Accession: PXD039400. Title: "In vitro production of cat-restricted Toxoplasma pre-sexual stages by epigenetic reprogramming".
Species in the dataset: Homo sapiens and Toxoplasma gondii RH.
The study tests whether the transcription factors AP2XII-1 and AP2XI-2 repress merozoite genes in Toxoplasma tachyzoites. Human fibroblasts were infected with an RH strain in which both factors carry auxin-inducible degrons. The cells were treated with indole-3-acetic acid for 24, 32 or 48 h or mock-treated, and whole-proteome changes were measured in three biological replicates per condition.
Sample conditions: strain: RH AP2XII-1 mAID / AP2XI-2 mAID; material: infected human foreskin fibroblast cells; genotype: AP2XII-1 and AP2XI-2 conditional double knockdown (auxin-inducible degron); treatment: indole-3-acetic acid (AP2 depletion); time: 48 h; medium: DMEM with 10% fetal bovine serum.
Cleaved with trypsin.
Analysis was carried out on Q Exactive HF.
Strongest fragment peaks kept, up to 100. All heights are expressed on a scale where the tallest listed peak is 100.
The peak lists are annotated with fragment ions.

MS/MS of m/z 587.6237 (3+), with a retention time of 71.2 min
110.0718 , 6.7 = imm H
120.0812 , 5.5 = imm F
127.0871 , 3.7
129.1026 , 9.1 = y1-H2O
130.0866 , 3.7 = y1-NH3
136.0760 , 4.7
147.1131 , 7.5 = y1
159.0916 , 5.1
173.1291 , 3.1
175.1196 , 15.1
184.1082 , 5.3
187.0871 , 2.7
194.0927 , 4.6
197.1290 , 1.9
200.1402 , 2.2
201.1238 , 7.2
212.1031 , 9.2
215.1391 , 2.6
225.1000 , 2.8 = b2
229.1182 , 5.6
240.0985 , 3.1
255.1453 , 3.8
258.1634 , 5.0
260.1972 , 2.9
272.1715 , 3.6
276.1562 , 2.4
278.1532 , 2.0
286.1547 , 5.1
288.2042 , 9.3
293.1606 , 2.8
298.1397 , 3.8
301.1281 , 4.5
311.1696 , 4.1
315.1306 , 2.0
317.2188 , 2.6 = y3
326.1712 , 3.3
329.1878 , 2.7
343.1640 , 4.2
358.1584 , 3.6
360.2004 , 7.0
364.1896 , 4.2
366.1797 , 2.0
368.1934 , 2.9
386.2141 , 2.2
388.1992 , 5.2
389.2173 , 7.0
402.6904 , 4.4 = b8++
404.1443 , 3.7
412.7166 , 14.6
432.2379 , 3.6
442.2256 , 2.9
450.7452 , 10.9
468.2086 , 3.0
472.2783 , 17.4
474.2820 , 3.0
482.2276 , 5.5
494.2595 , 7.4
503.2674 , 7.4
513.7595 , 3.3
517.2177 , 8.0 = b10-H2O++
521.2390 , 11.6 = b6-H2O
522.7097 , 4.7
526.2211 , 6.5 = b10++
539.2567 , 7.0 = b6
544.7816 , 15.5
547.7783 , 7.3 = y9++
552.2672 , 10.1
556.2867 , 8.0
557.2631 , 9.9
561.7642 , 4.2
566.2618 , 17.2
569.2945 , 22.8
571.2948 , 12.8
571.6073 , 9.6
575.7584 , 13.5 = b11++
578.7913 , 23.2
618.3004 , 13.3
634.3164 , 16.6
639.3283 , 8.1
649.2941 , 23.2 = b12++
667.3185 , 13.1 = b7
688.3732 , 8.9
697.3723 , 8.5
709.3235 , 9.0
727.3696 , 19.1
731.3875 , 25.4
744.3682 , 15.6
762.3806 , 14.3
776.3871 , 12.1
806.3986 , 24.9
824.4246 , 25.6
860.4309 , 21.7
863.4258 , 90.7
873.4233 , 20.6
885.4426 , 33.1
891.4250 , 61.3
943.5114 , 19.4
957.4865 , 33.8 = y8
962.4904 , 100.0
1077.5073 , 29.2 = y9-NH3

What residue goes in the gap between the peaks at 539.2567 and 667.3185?
Gap 128.0618: glutamine (Q), residue mass 128.0586.

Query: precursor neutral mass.
1759.849 Da, the result of (m/z minus 1.00728) times 3.

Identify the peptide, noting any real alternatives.
HSSVAGQHC[+57.0215]SVFFAVK
Probability: 99%
Alternative assignments: -

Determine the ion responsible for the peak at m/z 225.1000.
Identity of m/z 225.1000: b2 - the first 2 residues (HS), charge 1+.